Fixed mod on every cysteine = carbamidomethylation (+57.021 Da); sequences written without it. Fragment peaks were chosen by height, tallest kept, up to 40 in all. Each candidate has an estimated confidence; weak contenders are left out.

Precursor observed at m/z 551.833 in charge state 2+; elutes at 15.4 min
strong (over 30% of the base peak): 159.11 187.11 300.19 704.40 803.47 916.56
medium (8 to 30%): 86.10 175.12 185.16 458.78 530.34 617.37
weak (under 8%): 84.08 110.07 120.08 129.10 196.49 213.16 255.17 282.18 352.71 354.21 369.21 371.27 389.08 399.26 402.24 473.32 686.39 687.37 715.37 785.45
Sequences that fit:
- SVLVSSGGLKR (prob. 0.99)
Mods: none; Molecular formula: C47H87N15O15; Monoisotopic mass: 1101.6506 Da; Explained intensity: 94%; Bonds covered: 8 of 10; Protein: Dynein heavy chain, cytoplasmic (SMACR_00761, A0A8S9A2I0); Species: Sordaria macrospora; Observed mass: 1101.651 Da; Order taken from the database: S1-V2, L9-K10
Explained peaks: 175.12 y1 | 473.32 y4 | 530.34 y5 | 617.37 y6 | 704.40 y7 | 352.71 y7++ | 803.47 y8 | 402.24 y8++ | 916.56 y9 | 458.78 y9++ | 187.11 b2 | 300.19 b3 | 399.26 b4 | 687.37 b8 | 686.39 y7-H2O | 282.18 b3-H2O | 159.11 a2 | 371.27 a4 | 185.16 VL-CO internal | 213.16 VL internal | 84.08 immonium K-NH3 | 86.10 immonium L/I

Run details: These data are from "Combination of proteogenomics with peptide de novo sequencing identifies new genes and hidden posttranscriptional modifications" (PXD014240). Taxonomy: Sordaria macrospora. Conditions of this sample: strain: R19027 (wild type); genotype: wild type; genome: PRJNA391581; material: mycelium; time: 7 days; medium: BMM liquid medium; method: trypsin digestion, pH 8. Protease used: trypsin.